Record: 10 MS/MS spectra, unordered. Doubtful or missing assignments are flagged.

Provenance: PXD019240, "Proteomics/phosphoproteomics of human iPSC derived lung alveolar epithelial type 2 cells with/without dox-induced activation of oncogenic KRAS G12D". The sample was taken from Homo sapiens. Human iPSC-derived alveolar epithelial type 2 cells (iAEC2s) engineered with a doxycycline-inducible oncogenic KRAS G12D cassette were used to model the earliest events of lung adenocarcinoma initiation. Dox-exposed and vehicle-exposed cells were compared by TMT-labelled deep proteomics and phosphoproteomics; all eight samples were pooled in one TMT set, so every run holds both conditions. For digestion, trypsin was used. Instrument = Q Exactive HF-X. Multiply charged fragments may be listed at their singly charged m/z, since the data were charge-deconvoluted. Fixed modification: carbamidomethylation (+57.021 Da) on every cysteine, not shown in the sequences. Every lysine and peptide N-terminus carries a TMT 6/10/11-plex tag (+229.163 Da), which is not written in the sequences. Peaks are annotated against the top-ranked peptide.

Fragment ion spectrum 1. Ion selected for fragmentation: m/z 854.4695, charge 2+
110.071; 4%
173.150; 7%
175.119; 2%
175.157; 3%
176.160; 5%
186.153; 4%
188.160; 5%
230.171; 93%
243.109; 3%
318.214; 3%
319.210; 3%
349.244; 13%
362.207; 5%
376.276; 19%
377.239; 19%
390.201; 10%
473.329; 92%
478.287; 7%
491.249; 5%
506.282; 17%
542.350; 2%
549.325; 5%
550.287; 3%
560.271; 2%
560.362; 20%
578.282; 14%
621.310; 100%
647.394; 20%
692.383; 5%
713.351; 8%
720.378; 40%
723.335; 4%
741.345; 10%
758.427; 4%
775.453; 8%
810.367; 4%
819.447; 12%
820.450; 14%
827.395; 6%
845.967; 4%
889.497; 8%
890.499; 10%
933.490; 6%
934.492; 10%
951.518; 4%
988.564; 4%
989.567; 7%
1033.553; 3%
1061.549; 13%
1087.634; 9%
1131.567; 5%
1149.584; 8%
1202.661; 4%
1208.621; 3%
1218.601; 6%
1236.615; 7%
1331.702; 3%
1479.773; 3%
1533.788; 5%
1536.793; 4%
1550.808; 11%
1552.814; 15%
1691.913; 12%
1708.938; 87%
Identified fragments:
ion	m/z
intact tag	230.171
int NQ	243.109
a1+	349.244
y1+	376.276
b1+	377.239
y2+	473.329
a2+	478.287
b2+	506.282
y3-H2O+	542.350
y3+	560.362
b3+	621.310
y4+	647.394
a4+	692.383
b4+	720.378
y5-NH3+	758.427
y5+	775.453
b5+	819.447
y6+	889.497
y6+ iso1	890.499
b6+	933.490
y7+	988.564
a7+	1033.553
b7+	1061.549
y8+	1087.634
y9+	1202.661
y10+	1331.702
Candidate: FEDVVNQSSPK
Est. probability: 99%

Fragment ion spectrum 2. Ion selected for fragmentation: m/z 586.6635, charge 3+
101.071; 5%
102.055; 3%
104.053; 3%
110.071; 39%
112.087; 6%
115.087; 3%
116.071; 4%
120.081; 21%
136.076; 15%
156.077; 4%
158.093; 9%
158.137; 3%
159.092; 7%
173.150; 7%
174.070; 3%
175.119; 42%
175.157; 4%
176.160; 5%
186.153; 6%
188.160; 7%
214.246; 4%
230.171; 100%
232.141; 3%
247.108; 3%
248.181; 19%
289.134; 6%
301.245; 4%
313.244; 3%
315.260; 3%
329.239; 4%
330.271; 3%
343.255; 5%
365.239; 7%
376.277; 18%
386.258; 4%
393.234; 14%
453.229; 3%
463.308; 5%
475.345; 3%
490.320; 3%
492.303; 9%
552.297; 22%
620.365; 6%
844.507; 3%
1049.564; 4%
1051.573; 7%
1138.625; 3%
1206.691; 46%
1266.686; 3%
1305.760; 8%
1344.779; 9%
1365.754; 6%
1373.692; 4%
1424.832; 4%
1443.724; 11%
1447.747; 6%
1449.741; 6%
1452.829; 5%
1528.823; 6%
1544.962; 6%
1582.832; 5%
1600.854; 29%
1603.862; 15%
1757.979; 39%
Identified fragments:
ion	m/z
immonium Q	101.071
immonium M	104.053
immonium R-NH3	112.087
immonium F	120.081
immonium Y	136.076
y1-NH3+	158.093
y1+	175.119
intact tag	230.171
y2-NH3+	289.134
a1+	365.239
b1+	393.234
y3+	453.229
b2+	492.303
y4+	552.297
b3+	620.365
y7+	1138.625
b6+	1206.691
y8+	1266.686
b7+	1305.760
y9+	1365.754
a8+	1424.832
b8+	1452.829
parent+	1757.979
Candidate: YVQNKDVFMR
Est. probability: 99%

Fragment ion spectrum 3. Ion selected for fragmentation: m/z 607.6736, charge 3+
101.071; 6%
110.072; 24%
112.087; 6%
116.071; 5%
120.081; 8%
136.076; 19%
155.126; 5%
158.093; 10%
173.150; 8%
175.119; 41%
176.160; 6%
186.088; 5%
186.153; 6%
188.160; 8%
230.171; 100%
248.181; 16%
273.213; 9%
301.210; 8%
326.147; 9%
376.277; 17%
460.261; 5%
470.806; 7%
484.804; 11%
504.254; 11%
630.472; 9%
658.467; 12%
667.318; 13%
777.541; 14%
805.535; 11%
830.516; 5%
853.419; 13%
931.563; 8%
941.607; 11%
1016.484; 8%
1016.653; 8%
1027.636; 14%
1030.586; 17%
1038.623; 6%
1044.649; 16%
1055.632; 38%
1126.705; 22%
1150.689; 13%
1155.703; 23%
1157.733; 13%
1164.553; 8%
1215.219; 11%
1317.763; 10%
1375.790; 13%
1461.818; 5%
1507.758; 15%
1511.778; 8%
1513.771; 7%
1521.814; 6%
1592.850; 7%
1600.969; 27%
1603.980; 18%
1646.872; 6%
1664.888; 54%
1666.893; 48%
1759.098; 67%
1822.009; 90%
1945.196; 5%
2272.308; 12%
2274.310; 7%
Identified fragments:
ion	m/z
immonium Q	101.071
immonium R-NH3	112.087
immonium F	120.081
immonium Y	136.076
y1-NH3+	158.093
y1+	175.119
intact tag	230.171
a1+	273.213
b1+	301.210
b4++	484.804
y5+	504.254
a2+	630.472
b2+	658.467
y6+	667.318
a3+	777.541
b3+	805.535
y8+	853.419
y9+	1016.484
a5+	1027.636
b5+	1055.632
b7+	1317.763
b9+	1461.818
Candidate: AKFYSVYGSGQR
Est. probability: 99%

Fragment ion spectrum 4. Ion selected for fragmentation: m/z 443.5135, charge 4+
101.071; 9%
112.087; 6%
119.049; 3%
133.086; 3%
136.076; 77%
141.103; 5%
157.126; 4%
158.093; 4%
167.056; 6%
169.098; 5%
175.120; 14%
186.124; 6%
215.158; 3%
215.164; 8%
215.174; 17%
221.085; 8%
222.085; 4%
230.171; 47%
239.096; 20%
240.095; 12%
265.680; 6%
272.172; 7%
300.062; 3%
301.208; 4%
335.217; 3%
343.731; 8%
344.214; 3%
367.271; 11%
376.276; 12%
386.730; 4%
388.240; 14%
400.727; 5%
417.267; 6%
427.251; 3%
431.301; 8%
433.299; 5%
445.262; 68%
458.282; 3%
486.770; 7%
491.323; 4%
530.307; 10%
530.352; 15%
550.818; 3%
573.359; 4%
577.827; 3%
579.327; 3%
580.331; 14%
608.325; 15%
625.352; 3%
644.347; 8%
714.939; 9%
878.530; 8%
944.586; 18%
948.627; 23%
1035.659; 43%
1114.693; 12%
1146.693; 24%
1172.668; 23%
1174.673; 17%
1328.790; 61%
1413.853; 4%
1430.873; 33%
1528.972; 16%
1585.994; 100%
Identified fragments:
ion	m/z
immonium Q	101.071
immonium Y	136.076
intact tag	230.171
b1+	301.208
y2++	367.271
y1+	376.276
b2+	388.240
a3+	417.267
b3-H2O+	427.251
y3++	431.301
b3+	445.262
y6-H2O++	573.359
a4+	580.331
b4+	608.325
y4+	948.627
y5+	1035.659
y6-NH3+	1146.693
Candidate: ASGYQSSQKK
Est. probability: 99%

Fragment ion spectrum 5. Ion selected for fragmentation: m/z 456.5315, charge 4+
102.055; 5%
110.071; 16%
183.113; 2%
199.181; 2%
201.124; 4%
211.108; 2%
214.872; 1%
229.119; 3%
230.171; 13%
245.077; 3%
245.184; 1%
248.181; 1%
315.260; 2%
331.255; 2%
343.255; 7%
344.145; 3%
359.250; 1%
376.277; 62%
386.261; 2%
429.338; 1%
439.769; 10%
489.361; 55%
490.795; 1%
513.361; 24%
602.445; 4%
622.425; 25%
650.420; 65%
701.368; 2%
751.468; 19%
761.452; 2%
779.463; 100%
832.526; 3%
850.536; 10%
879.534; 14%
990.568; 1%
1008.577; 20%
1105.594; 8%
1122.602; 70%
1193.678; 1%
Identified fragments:
ion	m/z
immonium E	102.055
immonium H	110.071
int EV-CO	201.124
int EV-H2O	211.108
int EV	229.119
intact tag	230.171
int ED	245.077
y2++	245.184
a1+	315.260
b1+	343.255
int VED	344.145
y1-NH3+	359.250
y1+	376.277
b6++	439.769
y2+	489.361
b3+	513.361
y3+	602.445
a4+	622.425
b4+	650.420
a5+	751.468
b5-H2O+	761.452
b5+	779.463
b8+	1122.602
Candidate: LLGHEVEDVIIK
Est. probability: 99%

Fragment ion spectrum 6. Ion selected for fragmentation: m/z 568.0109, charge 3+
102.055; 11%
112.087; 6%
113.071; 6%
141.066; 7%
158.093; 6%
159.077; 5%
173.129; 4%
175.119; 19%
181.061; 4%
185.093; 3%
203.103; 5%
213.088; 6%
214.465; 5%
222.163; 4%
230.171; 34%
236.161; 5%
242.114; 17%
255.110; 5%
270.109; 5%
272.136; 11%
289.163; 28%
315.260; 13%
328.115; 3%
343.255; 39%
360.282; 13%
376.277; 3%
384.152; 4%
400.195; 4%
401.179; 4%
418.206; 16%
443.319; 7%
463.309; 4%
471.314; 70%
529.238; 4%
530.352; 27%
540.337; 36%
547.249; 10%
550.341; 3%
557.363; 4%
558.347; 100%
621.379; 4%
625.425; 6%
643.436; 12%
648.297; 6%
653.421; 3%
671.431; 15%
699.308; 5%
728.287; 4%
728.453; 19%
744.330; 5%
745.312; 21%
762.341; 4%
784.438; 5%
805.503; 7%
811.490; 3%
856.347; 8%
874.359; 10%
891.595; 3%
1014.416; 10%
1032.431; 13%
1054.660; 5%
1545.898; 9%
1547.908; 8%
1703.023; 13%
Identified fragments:
ion	m/z
intact tag	230.171
y1+	376.277
y2+	463.309
y3+	550.341
y4+	621.379
y5+	784.438
b3+	805.503
Candidate: SKMIYASSK
Est. probability: 90%

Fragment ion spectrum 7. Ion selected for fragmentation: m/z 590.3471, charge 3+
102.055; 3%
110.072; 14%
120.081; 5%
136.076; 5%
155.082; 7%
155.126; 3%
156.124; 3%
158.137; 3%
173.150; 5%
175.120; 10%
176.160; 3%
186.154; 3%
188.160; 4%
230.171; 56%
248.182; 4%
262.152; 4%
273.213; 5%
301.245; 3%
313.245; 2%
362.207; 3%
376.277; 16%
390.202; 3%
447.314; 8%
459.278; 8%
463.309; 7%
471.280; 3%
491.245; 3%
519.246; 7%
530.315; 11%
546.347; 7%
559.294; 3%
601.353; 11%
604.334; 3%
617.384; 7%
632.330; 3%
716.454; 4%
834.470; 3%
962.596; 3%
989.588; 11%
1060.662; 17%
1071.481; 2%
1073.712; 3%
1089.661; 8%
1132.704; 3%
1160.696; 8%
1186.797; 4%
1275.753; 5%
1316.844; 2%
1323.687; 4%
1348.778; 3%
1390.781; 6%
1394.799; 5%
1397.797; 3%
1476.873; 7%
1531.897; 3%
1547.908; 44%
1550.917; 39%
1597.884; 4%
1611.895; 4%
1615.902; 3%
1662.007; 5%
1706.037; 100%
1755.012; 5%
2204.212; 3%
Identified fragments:
ion	m/z
immonium E	102.055
intact tag	230.171
a1+	362.207
y1+	376.277
b1+	390.202
y2+	463.309
a2+	491.245
b2+	519.246
y3-CH4SO+	546.347
a3+	604.334
y7-NH3++	617.384
b3+	632.330
y5-CH4SO+	716.454
b4+	989.588
y6-CH4SO+	1073.712
y7-CH4SO+	1186.797
Candidate: CEIKVAM[+15.9949]SK
Est. probability: 90%

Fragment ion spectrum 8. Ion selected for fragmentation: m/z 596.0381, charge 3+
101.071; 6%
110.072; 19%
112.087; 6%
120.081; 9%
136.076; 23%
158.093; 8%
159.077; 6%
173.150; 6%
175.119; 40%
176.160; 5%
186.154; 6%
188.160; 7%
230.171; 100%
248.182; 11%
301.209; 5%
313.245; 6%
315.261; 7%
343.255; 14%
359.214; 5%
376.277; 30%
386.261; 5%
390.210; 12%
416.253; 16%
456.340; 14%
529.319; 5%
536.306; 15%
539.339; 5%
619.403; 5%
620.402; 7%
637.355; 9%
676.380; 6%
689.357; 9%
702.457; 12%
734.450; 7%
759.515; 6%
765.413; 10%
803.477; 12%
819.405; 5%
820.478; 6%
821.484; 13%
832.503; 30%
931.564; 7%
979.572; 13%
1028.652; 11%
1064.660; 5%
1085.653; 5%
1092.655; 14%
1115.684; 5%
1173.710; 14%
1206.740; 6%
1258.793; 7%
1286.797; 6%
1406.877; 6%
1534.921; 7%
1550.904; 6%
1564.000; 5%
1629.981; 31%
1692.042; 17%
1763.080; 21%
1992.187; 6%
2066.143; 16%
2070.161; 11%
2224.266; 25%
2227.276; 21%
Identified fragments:
ion	m/z
immonium R-NH3	112.087
immonium Y	136.076
y1-NH3+	158.093
y1+	175.119
intact tag	230.171
b1+	301.209
b3+	529.319
y11-H2O++	734.450
b6+	1028.652
Candidate: ALDAAKPLPIYR
Est. probability: 90%

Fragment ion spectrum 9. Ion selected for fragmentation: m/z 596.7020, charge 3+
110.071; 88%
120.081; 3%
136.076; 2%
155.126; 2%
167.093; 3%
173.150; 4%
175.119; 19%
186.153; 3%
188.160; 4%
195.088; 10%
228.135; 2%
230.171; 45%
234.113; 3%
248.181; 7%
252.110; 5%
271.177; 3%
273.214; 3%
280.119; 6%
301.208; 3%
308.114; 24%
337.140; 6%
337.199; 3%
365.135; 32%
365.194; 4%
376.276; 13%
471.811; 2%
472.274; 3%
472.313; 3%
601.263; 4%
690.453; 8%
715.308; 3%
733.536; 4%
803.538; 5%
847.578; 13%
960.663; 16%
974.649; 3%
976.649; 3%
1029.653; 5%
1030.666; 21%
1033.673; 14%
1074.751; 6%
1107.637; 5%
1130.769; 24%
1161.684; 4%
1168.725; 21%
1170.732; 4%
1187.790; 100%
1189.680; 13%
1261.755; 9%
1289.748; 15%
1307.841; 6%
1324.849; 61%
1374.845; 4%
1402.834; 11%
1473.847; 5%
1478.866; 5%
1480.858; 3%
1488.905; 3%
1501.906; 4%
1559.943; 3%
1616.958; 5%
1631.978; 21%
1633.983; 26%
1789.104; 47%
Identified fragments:
ion	m/z
y1+	175.119
intact tag	230.171
y2-NH3+	271.177
a1+	273.214
b1+	301.208
b5++	471.811
b3+	472.274
b5++ iso1	472.313
b6+	1029.653
a7+	1161.684
b7+	1189.680
Candidate: ANGLKSCVIVLR
Est. probability: 45%
Not ruled out: ANGLKSCVIVIR (confidence 45%)

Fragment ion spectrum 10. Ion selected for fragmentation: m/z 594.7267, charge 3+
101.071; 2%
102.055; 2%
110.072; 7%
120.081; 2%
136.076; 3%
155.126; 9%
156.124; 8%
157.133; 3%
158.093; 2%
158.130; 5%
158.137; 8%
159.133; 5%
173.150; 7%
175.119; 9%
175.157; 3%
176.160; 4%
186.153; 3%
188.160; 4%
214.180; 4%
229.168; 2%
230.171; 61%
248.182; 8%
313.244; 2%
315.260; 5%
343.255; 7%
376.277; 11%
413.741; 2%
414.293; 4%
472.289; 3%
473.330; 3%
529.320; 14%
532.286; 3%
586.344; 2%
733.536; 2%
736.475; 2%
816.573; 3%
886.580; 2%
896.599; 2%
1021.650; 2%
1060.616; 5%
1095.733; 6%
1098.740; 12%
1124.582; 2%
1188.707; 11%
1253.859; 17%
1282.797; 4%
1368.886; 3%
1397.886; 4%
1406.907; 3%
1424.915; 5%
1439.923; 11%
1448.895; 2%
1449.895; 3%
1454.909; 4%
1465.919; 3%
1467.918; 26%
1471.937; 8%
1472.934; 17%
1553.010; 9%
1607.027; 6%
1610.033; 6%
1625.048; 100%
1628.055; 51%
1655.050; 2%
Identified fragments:
ion	m/z
immonium Y	136.076
intact tag	230.171
a1+	315.260
b1+	343.255
y1+	376.277
b2+	414.293
b3+	529.320
y2+	733.536
b4+	886.580
y3+	896.599
y4+	1253.859
y5+	1368.886
b6+	1406.907
y6+	1439.923
Candidate: LADKYKK
Est. probability: 99%